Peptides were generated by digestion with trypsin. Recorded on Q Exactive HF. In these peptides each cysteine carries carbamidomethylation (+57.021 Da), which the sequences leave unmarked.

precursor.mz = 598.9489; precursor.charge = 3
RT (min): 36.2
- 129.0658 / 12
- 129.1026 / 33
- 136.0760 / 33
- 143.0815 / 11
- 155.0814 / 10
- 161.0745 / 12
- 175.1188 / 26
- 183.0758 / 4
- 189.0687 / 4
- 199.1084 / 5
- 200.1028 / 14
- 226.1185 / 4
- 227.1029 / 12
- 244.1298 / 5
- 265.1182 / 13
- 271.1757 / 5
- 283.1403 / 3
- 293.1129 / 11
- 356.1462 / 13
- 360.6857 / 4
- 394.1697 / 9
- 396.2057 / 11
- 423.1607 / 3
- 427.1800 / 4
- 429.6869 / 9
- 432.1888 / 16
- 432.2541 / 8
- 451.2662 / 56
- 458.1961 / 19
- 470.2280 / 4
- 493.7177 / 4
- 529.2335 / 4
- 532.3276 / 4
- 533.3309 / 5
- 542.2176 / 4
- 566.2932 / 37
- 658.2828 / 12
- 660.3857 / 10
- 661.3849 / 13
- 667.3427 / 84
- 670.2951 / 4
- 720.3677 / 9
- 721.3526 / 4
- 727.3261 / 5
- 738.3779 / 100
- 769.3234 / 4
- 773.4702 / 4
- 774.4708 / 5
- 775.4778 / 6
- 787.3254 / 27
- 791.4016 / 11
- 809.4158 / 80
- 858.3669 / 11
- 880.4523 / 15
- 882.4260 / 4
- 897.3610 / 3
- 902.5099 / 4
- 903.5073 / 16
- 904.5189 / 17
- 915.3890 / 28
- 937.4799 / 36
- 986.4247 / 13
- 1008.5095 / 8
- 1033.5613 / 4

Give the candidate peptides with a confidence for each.
GMKDPEEAGAAATDYLR
Probability: 0.99
Alternatives: none close

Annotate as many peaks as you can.
y6 at 738.3779, y5 at 667.3427, y7 at 809.4158, y3 at 451.2662, y4 at 566.2932, y9 at 937.4799, immonium Y at 136.0760, b9 at 915.3890, b7 at 787.3254, y1 at 175.1188, b9^2 at 458.1961, b4 at 432.1888, y8 at 880.4523, int AGA at 200.1028, b10 at 986.4247, int PEE at 356.1462, int AG at 129.0658, int PE at 227.1029, b6 at 658.2828, a2 at 161.0745, y7-18 at 791.4016, int AA at 143.0815, b8 at 858.3669, y7-18^2 at 396.2057, y6-18 at 720.3677, b7^2 at 394.1697, b8^2 at 429.6869, y10 at 1008.5095, int PE-28 at 199.1084, int KD at 244.1298, y2-17 at 271.1757, y6-18^2 at 360.6857, int PEEA at 427.1800, y6-17 at 721.3526, b10^2 at 493.7177, b7-18 at 769.3234, int KDPE at 470.2280, b2 at 189.0687

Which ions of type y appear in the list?
y1, y3, y4, y5, y6, y7, y8, y9 and y10.

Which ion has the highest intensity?
At m/z 738.3779 the ion is y6, which denotes the last 6 residues (ATDYLR), charge 1+.

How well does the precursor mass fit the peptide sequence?
Since the calculated m/z is 598.9491, the error works out to -0.3 ppm.

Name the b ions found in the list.
b2, b4, b6, b7, b8, b9 and b10.